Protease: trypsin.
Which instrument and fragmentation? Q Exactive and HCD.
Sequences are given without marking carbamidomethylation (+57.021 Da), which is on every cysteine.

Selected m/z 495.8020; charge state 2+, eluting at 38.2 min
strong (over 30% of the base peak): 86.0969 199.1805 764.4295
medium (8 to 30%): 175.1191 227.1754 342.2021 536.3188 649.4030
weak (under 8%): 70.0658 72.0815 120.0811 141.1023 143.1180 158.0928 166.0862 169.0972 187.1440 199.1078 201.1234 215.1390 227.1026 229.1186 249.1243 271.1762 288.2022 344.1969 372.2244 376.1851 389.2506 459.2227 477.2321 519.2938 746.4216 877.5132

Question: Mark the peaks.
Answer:
175.1191: y1 +R
288.2022: y2 +I
389.2506: y3 +T
536.3188: y4 +F
649.4030: y5 +I
764.4295: y6 +D
877.5132: y7 +L
227.1754: b2 +LL
342.2021: b3 +D
158.0928: y1-NH3
271.1762: y2-NH3
372.2244: y3-NH3
519.2938: y4-NH3
746.4216: y6-H2O
199.1805: a2
187.1440: int. TI-CO
201.1234: int. LD-CO
215.1390: int. TI
229.1186: int. LD
249.1243: int. FT
376.1851: int. DIF
477.2321: int. DIFT
86.0969: imm L/I
120.0811: imm F

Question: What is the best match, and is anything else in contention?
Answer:
1) LLDIFTIR - 0.99

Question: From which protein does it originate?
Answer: Multifunctional protein CAD (CAD, P27708), residues 2057 to 2064.

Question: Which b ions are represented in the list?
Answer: b2 and b3.